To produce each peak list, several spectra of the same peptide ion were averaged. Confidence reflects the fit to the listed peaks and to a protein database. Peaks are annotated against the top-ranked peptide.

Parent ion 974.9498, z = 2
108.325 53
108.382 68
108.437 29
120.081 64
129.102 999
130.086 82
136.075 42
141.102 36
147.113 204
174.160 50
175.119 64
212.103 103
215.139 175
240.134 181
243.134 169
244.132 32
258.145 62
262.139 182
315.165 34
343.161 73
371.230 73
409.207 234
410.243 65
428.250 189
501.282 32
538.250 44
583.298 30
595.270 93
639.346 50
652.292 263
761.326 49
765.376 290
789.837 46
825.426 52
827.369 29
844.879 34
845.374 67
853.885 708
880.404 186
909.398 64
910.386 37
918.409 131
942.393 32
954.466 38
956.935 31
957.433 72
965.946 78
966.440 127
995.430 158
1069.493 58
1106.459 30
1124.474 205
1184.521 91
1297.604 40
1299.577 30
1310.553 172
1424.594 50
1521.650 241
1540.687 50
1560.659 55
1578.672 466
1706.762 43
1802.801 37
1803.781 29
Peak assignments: 147.113: y1 | 262.139: y2 | 409.207: y3 | 538.250: y4 | 595.270: y5 | 652.292: y6 | 765.376: y7 | 880.404: y8 | 995.430: y9 | 1124.474: y10 | 1310.553: y11 | 1424.594: y12 | 1521.650: y13 | 761.326: y13^2 | 1578.672: y14 | 789.837: y14^2 | 1706.762: y15 | 853.885: y15^2 | 918.409: y16^2 | 243.134: b2 | 371.230: b3 | 428.250: b4 | 639.346: b6 | 825.426: b7 | 954.466: b8 | 1069.493: b9 | 1184.521: b10 | 1297.604: b11 | 1540.687: b14 | 129.102: y1-18 | 130.086: y1-17 | 244.132: y2-18 | 1106.459: y10-18 | 1560.659: y14-18 | 844.879: y15-18^2 | 845.374: y15-17^2 | 909.398: y16-18^2 | 410.243: b4-18 | 215.139: a2 | 965.946: precursor-18^2 | 966.440: precursor-17^2 | 212.103: PN internal | 240.134: EK-18 internal | 258.145: EK internal | 315.165: EKG internal | 343.161: DLGG internal | 120.081: immonium F
Putative IDs:
  IEKGPNWEDDLGGEFDK	confident
Formula: C86H125N21O31 | Intensity explained: 91% | Protein: Respiratory nitrate reductase 1 beta chain (narH, P11349) | Residues: 138-154 | Organism: Escherichia coli

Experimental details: Species: Escherichia coli. Fragmentation type: HCD.